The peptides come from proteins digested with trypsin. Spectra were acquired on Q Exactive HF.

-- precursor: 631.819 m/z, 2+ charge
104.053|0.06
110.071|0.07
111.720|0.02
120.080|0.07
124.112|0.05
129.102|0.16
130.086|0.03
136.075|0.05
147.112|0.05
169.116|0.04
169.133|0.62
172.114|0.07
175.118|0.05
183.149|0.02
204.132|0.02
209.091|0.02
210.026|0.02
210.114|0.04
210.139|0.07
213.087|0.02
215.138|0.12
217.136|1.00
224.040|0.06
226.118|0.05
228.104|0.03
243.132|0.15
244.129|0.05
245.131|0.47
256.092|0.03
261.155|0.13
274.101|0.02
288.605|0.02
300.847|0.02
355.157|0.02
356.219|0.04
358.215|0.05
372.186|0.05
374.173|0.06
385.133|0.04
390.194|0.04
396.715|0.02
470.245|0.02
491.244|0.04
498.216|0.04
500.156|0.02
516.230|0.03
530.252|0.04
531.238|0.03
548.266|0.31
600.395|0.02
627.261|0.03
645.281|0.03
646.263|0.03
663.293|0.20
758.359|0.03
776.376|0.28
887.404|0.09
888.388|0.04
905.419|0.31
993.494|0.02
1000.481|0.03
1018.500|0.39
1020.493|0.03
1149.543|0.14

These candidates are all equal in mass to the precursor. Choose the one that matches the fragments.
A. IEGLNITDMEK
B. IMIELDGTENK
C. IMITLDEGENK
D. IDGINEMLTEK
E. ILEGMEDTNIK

B; IMIELDGTENK. Count the b and y ions that match: 4 for A, 12 for B, 8 for C, 2 for D and 3 for E.

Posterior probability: 98%
Fragment annotation:
104.05,immonium M
129.10,y1-18
130.09,y1-17
147.11,y1
215.14,internal-IE-28
217.14,a2
243.13,internal-IE
244.13,y2-17
245.13,b2
256.09,internal-DGT-18
261.16,y2
274.10,internal-DGT
356.22,internal-IEL
358.22,b3
372.19,y3-18
374.17,internal-MIE
390.19,y3
491.24,y4
530.25,y5-18
531.24,y5-17
548.27,y5
645.28,y6-18
646.26,y6-17
663.29,y6
758.36,y7-18
776.38,y7
887.40,y8-18
888.39,y8-17
905.42,y8
1018.50,y9
1149.54,y10